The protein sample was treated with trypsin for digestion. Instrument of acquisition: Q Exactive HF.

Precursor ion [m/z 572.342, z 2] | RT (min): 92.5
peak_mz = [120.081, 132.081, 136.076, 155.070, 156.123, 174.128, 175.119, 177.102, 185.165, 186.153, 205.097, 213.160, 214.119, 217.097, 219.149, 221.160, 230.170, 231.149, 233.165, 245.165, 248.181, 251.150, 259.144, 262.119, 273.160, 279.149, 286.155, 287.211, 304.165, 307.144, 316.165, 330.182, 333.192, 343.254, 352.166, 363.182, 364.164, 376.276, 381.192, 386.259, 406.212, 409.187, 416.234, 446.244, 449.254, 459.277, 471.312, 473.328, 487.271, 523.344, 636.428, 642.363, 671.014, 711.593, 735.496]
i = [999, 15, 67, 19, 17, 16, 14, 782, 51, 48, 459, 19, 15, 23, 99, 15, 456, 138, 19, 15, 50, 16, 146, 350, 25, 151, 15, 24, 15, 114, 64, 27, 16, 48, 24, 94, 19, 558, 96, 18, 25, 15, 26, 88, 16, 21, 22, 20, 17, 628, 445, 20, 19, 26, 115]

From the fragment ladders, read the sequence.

Since the precursor at m/z 572.342 has charge 2+, its neutral mass is 1142.669 Da.

y ions read from the C-terminal end; the starting point is water plus a proton (19.018):
y1 376.276: +357.258 = K(+229.16)
y2 523.344: +147.068 = F
y3 636.428: +113.084 = L/I
y4 735.496: +99.068 = V
Remaining mass between the last y ion and MH+: 408.18 = residues left unassigned

Starting from a proton (1.007), the b series reads from the N-terminus:
b2 205.097: +204.090 = tentatively F + G, order unknown
b3 262.119: +57.022 = G
b4 409.187: +147.068 = F

Result: <gap 204.090>GFVLFK(+229.16), incomplete where a mass is shown. Leu and Ile weigh the same, so both are written L.

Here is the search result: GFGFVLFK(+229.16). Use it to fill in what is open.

204.090: GF, 204.090 by calculation
Peptide mass: 1142.669 Da (calculated).

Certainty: 99%
Fragment annotation:
mz,ion
120.081,immonium F
177.102,a2+
185.165,internal VL-CO
205.097,b2+
213.160,internal VL
230.170,tag ion
262.119,b3+
304.165,internal GFV
352.166,internal FGF
376.276,y1+
381.192,a4+
409.187,b4+
523.344,y2+
636.428,y3+
735.496,y4+